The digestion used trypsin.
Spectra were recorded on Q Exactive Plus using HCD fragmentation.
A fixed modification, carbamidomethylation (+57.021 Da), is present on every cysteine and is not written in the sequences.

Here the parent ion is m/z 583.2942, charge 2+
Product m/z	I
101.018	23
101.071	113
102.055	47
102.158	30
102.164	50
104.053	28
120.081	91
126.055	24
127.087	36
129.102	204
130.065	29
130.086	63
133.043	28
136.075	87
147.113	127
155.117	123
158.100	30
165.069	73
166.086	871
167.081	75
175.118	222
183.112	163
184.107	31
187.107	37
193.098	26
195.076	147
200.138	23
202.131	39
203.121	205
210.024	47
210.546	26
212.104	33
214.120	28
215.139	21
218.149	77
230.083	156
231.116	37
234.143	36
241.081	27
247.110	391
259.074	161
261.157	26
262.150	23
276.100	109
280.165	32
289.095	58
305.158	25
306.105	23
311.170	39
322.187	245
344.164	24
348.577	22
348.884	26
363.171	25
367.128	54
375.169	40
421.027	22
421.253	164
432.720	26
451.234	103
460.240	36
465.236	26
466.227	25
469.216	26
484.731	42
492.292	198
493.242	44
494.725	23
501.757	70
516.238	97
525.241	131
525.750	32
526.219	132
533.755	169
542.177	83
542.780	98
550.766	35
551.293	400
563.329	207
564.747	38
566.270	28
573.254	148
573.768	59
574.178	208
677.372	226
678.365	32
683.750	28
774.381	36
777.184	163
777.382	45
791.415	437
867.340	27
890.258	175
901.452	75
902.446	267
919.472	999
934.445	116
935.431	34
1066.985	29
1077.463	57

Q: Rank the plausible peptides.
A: VM[Oxidation]QNNAAVFR
Conf.: high

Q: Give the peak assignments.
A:
175.118	y(1)
322.187	y(2)
421.253	y(3)
492.292	y(4)
563.329	y(5)
677.372	y(6)
791.415	y(7)
919.472	y(8)
460.240	y(8)^2
533.755	y(9)^2
247.110	b(2)
375.169	b(3)
305.158	y(2)-17
774.381	y(7)-17
902.446	y(8)-17
501.757	y(9)-64^2
525.241	y(9)-17^2
183.112	b(2)-64
311.170	b(3)-64
551.293	prec-64^2
101.071	Q immonium
104.053	M immonium
120.081	F immonium